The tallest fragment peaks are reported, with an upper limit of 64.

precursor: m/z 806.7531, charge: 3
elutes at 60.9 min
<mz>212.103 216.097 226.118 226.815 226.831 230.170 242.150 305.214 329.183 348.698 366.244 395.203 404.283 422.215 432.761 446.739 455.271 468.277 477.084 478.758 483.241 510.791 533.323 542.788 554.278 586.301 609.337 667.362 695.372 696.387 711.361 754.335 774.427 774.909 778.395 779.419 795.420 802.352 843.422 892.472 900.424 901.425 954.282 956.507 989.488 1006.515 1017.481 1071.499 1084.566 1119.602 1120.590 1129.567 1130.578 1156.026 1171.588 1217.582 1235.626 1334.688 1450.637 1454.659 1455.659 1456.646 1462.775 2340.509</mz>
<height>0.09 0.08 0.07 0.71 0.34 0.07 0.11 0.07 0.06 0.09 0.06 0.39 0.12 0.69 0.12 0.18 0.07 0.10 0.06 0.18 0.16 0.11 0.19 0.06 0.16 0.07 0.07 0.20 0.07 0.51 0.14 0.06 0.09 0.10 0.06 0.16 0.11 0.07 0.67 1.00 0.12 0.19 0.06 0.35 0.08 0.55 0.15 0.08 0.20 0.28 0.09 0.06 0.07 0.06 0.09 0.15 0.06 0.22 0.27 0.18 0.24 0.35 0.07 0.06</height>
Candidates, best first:
- (tmtpro)-VEYM(ox)LQSQINPQLAGHGGR, 99%
Elemental formula: C98[13C]7H169N29[15N]2O32S; Monoisotopic mass: 2417.2446 Da; Precursor mass error: -3.0 ppm; Intensity explained: 50%; Cleavages seen: 14 of 18; Stretches of unproven order: G15-R19
What each peak is:
ion	m/z
int(NP)	212.103
int(QS)	216.097
int(PQ)	226.118
int(LQ)	242.150
cleaved tag	305.214
int(LQS)	329.183
b1	404.283
y9^2	446.739
y5	483.241
b2	533.323
y6	554.278
y7	667.362
b3	696.387
y8-NH3	778.395
y15-H2O^2	779.419
y8	795.420
b4	843.422
y9	892.472
b5	956.507
y10-NH3	989.488
y10	1006.515
b6	1084.566
y11	1119.602
b7	1171.588
y13	1334.688
b10-CH4SO	1462.775

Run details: enzyme=trypsin. These spectra were measured on Orbitrap Fusion Lumos.